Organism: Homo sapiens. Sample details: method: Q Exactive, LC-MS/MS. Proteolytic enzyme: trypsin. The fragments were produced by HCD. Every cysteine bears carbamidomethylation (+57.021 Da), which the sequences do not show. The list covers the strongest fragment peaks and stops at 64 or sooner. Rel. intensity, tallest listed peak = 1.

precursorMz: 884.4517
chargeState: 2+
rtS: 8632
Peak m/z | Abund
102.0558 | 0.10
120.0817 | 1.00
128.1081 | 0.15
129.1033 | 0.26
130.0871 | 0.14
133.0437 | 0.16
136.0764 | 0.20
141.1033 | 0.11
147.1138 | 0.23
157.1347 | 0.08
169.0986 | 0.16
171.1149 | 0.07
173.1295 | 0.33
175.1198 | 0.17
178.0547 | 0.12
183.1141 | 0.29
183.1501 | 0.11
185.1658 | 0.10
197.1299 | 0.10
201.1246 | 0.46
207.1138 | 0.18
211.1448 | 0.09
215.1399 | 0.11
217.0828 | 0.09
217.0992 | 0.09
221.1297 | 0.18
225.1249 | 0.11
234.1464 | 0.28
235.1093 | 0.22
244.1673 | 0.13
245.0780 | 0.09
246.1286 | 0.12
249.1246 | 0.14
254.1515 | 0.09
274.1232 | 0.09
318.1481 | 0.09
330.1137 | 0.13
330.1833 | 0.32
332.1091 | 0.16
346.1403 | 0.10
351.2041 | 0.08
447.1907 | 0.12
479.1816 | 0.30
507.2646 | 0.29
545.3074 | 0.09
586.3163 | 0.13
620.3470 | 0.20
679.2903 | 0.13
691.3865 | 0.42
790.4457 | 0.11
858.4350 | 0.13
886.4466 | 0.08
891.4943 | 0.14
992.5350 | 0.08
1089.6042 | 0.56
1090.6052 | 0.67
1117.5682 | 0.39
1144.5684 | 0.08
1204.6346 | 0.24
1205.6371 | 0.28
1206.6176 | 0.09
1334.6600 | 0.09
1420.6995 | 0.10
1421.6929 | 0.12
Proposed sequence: VTFSQ(deam)DPTTVALCISK
Conf.: near certain
Runners-up: none
Formula: C77H126N18O27S
Precursor error: +7.2 ppm
Share of listed intensity explained: 71%
Cleavages seen: 13 of 15
Source protein: Nectin-2 (NECTIN2, Q92692)
Residues: 171-186
Residues whose order the peaks leave open: V1-T2, S4-Q5
Ion assignments: 147.1138 is y1, 234.1464 is y2, 507.2646 is y4, 620.3470 is y5, 691.3865 is y6, 790.4457 is y7, 891.4943 is y8, 992.5350 is y9, 1089.6042 is y10, 545.3074 is y10(2+), 1204.6346 is y11, 1420.6995 is y13, 201.1246 is b2, 679.2903 is b6, 1421.6929 is b13, 129.1033 is y1-H2O, 130.0871 is y1-NH3, 183.1141 is b2-H2O, 330.1833 is b3-H2O, 173.1295 is a2, 171.1149 is int VA, 207.1138 is int FS-CO, 217.0828 is int SQ(deam), 217.0992 is int FS-H2O, 221.1297 is int TF-CO, 235.1093 is int FS, 245.0780 is int Q(deam)D, 246.1286 is int LC-CO, 249.1246 is int TF, 274.1232 is int LC, 332.1091 is int SQ(deam)D, 479.1816 is int FSQ(deam)D, 120.0817 is Imm-F, 133.0437 is Imm-C(cam), 1090.6052 is y10 13C, 1205.6371 is y11 13C